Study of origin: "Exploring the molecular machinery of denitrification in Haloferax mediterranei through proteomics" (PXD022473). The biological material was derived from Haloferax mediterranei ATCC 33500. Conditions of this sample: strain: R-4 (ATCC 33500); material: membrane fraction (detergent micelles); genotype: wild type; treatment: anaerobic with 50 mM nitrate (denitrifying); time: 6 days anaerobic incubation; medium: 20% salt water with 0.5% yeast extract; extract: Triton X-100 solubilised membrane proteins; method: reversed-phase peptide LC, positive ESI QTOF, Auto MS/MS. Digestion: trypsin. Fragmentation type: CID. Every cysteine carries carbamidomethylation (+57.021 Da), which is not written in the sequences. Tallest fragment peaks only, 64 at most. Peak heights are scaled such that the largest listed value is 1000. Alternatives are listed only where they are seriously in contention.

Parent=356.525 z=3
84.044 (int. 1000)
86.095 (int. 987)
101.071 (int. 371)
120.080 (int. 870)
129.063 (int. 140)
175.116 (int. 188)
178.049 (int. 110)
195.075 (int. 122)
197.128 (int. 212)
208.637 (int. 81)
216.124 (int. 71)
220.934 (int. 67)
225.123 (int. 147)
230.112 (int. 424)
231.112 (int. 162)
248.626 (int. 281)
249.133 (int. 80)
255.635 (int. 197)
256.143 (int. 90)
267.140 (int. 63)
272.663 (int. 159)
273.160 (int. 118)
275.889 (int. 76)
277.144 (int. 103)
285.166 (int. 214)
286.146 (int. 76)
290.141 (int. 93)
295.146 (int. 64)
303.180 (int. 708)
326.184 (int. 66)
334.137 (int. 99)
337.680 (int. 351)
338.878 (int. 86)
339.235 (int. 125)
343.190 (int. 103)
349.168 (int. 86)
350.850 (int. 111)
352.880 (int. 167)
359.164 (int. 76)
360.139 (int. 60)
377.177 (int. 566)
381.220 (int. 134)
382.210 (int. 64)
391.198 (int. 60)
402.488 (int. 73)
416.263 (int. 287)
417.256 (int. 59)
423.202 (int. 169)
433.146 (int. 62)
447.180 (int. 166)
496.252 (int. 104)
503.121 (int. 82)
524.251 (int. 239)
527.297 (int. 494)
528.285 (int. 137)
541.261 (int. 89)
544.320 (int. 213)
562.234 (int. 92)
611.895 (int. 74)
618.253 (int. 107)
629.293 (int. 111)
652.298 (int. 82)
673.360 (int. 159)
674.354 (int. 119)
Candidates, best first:
1. TQFFQLQR: 0.98
PTMs: none
Molecular formula: C49H74N14O13
Calculated monoisotopic mass: 1066.5560 Da
Share of listed intensity explained: 63%
Organism: Haloferax mediterranei
Observed mass: 1066.553 Da
Order not fixed by the main ion series: T1-Q2
Marked peaks:
84.044 (int. 1000) (imm Q-NH3)
86.095 (int. 987) (imm L/I)
101.071 (int. 371) (imm Q)
120.080 (int. 870) (imm F)
129.063 (int. 140) (n/a)
175.116 (int. 188) (y1)
178.049 (int. 110) (n/a)
195.075 (int. 122) (n/a)
197.128 (int. 212) (n/a)
208.637 (int. 81) (y3^2)
216.124 (int. 71) (n/a)
220.934 (int. 67) (n/a)
225.123 (int. 147) (n/a)
230.112 (int. 424) (b2)
231.112 (int. 162) (n/a)
248.626 (int. 281) (n/a)
249.133 (int. 80) (n/a)
255.635 (int. 197) (n/a)
256.143 (int. 90) (n/a)
267.140 (int. 63) (n/a)
272.663 (int. 159) (y4^2)
273.160 (int. 118) (n/a)
275.889 (int. 76) (n/a)
277.144 (int. 103) (n/a)
285.166 (int. 214) (y2-H2O)
286.146 (int. 76) (y2-NH3)
290.141 (int. 93) (n/a)
295.146 (int. 64) (n/a)
303.180 (int. 708) (y2)
326.184 (int. 66) (n/a)
334.137 (int. 99) (n/a)
337.680 (int. 351) (y5-NH3^2)
338.878 (int. 86) (n/a)
339.235 (int. 125) (n/a)
343.190 (int. 103) (n/a)
349.168 (int. 86) (n/a)
350.850 (int. 111) (precursor-NH3^3)
352.880 (int. 167) (n/a)
359.164 (int. 76) (n/a)
360.139 (int. 60) (n/a)
377.177 (int. 566) (b3)
381.220 (int. 134) (n/a)
382.210 (int. 64) (n/a)
391.198 (int. 60) (n/a)
402.488 (int. 73) (n/a)
416.263 (int. 287) (y3)
417.256 (int. 59) (n/a)
423.202 (int. 169) (internal-QFF)
433.146 (int. 62) (n/a)
447.180 (int. 166) (n/a)
496.252 (int. 104) (a4)
503.121 (int. 82) (n/a)
524.251 (int. 239) (b4)
527.297 (int. 494) (y4-NH3)
528.285 (int. 137) (n/a)
541.261 (int. 89) (n/a)
544.320 (int. 213) (y4)
562.234 (int. 92) (n/a)
611.895 (int. 74) (n/a)
618.253 (int. 107) (n/a)
629.293 (int. 111) (n/a)
652.298 (int. 82) (b5)
673.360 (int. 159) (n/a)
674.354 (int. 119) (y5-NH3)